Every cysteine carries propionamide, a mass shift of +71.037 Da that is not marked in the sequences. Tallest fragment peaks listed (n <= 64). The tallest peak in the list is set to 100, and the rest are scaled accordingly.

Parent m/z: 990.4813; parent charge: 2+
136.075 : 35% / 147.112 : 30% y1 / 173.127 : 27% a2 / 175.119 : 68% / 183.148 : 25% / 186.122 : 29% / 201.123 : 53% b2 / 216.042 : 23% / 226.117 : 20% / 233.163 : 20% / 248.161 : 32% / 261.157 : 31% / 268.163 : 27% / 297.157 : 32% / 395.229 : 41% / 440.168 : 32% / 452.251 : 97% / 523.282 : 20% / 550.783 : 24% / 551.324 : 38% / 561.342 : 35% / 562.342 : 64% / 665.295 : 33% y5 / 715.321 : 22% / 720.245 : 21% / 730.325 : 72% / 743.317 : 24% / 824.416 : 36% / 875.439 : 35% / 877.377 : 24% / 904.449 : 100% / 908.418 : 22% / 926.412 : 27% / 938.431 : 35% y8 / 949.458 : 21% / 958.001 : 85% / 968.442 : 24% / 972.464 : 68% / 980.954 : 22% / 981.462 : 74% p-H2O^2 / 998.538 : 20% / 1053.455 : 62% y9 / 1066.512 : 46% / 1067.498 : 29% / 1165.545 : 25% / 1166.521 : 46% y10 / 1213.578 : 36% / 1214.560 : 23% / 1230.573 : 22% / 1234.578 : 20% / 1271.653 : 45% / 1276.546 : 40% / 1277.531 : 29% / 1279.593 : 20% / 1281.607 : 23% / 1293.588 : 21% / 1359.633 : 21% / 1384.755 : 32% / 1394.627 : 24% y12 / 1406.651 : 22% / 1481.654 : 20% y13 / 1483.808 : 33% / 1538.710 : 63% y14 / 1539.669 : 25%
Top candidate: SLLQGSDLLDSSVNCTEK 0.99
Modified residues: only the fixed ones | Elemental formula: C81H138N22O33S | Calculated monoisotopic mass: 1978.9517 Da | Error: -1.9 ppm | Intensity explained: 20% | Backbone bonds with an ion: 9 of 17 | Protein's organism: Homo sapiens | Observed mass: 1978.948 Da | Residues whose order the peaks leave open: S1-L2, L3-Q4, D7-L8, S11-V13, N14-E17

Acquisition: The biological material was derived from Homo sapiens. Enzyme used for proteolysis: trypsin. Spectra from Q Exactive HF, fragmentation method HCD.